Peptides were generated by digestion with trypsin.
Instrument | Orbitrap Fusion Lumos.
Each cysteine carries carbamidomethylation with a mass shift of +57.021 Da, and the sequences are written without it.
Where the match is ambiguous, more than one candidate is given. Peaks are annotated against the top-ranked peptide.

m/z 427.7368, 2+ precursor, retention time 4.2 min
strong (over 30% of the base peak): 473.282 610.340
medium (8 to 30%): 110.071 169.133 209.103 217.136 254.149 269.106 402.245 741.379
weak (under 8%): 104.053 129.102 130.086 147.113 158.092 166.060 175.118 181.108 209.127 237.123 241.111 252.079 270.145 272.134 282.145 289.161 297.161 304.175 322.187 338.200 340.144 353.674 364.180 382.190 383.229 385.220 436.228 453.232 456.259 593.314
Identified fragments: 175.118 = y1, 289.161 = y2, 402.245 = y3, 473.282 = y4, 610.340 = y5, 741.379 = y6, 382.190 = b3, 158.092 = y1-NH3, 272.134 = y2-NH3, 385.220 = y3-NH3, 456.259 = y4-NH3, 593.314 = y5-NH3, 297.161 = y5-NH3++, 364.180 = b3-H2O, 217.136 = a2, 181.108 = internal HA-CO, 209.103 = internal HA, 241.111 = internal MH-CO, 269.106 = internal MH, 322.187 = internal HAI, 340.144 = internal MHA, 436.228 = internal HAIN, 104.053 = Imm-M, 110.071 = Imm-H
Peptide call: IMHAINR
ID confidence: 99%
Monoisotopic mass: 853.4592 Da
Error: -0.2 ppm
Intensity explained: 82%
Cleavages seen: 6 of 6
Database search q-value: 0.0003
Residues whose order the peaks leave open: none